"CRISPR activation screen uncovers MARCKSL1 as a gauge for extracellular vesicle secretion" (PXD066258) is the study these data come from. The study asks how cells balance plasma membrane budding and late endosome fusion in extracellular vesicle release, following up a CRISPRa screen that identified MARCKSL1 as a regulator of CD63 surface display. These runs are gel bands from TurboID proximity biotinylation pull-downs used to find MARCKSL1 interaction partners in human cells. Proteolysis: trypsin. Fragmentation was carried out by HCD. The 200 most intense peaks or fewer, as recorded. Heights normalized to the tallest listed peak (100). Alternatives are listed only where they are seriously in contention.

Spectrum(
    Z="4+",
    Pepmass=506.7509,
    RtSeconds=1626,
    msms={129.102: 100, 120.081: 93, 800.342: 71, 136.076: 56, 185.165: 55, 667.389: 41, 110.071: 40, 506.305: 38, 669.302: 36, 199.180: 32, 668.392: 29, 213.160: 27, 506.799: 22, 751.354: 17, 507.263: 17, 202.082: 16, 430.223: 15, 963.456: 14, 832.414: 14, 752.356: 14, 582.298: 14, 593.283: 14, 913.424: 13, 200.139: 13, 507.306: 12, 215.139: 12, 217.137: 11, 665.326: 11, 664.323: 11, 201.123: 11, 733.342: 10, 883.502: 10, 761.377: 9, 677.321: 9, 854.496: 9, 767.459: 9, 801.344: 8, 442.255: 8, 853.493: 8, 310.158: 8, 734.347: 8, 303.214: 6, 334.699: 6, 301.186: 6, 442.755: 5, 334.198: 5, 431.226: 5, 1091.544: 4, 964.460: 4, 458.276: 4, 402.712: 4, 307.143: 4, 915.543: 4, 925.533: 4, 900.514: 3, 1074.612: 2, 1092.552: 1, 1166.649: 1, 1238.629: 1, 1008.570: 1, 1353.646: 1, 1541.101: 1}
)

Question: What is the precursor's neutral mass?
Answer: Neutral mass: 2022.974 Da; formula: (m/z − 1.00728) × 4.

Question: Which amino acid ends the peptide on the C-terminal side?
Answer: Arginine (R)

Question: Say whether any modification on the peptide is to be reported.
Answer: No modifications to list.

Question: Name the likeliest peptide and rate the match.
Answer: SNLENIDFKMAAEEEKR
Confidence: confident, 99%

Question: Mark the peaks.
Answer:
  303.214 y2
  761.377 y6
  832.414 y7
  963.456 y8
  1091.544 y9
  1238.629 y10
  1353.646 y11
  677.321 y11++
  202.082 b2
  120.081 immonium F
  964.460 y8 iso1
  1092.552 y9 iso1

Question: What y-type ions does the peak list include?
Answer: y2, y6, y7, y8, y9, y10 and y11.